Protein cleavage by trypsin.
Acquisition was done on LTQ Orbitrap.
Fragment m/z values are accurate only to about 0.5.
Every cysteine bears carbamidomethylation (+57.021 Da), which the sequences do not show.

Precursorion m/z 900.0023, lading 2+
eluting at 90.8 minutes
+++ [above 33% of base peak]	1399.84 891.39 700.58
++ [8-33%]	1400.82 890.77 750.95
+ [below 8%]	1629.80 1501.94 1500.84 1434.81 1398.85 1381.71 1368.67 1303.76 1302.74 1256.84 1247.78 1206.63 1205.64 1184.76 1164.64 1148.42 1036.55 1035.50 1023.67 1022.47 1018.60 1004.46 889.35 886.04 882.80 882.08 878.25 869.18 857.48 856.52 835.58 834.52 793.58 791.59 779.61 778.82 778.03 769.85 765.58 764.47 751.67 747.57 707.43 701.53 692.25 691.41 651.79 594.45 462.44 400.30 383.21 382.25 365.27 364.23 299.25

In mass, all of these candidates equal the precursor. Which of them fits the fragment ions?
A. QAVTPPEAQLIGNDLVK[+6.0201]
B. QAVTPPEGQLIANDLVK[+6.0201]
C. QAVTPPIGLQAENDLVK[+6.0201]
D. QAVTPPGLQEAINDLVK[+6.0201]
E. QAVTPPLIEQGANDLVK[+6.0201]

Choice D, QAVTPPGLQEAINDLVK[+6.0201]. Ion types: b and y; matched: 16 for A, 15 for B, 16 for C, 18 for D and 14 for E.

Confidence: 0.99
Marked peaks: 700.58 y13^2, 1399.84 y13, 891.39 parent-H2O^2, 750.95 y14^2, 1400.82 y13 iso1, 1500.84 y14, 1035.50 y9, 400.30 b4, 1501.94 y14 iso1, 383.21 b4-NH3, 365.27 y3, 382.25 b4-H2O, 707.43 y6, 764.47 b8, 1036.55 y9 iso1